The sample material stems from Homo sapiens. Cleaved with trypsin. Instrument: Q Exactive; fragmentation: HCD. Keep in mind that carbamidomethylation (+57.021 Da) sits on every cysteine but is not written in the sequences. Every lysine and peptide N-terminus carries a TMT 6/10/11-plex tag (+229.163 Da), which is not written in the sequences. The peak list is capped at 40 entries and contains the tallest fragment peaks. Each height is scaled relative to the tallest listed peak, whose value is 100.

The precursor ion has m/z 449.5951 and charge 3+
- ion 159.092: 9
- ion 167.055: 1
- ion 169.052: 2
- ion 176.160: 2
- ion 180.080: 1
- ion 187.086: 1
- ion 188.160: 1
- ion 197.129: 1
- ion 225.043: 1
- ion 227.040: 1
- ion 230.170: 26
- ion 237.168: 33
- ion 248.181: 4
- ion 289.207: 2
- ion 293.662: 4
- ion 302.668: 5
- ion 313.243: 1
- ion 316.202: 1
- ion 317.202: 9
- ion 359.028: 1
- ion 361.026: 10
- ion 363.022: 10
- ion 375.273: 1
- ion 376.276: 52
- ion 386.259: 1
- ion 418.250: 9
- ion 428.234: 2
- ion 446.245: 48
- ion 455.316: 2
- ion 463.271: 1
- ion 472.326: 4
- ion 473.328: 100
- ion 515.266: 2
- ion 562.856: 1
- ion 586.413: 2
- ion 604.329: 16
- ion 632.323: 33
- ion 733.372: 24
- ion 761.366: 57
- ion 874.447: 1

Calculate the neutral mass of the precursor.
The m/z less the proton mass (1.00728), all multiplied by 3, is 1345.763 Da.

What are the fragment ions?
y1 at 376.276, y2 at 473.328, y2²⁺ at 237.168, y3 at 586.413, b1 at 317.202, b2 at 446.245, b3 at 632.323, b4 at 761.366, b5 at 874.447, y2-H2O at 455.316, b2-H2O at 428.234, a1 at 289.207, a2 at 418.250, a3 at 604.329, a4 at 733.372, imm. W at 159.092, intact tag at 230.170

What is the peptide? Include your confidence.
SEWELPK
How sure: very strong

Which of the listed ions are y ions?
y1, y2 and y3.

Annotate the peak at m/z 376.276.
The ion at m/z 376.276 is y1, corresponding to the last residue (K), charge 1+.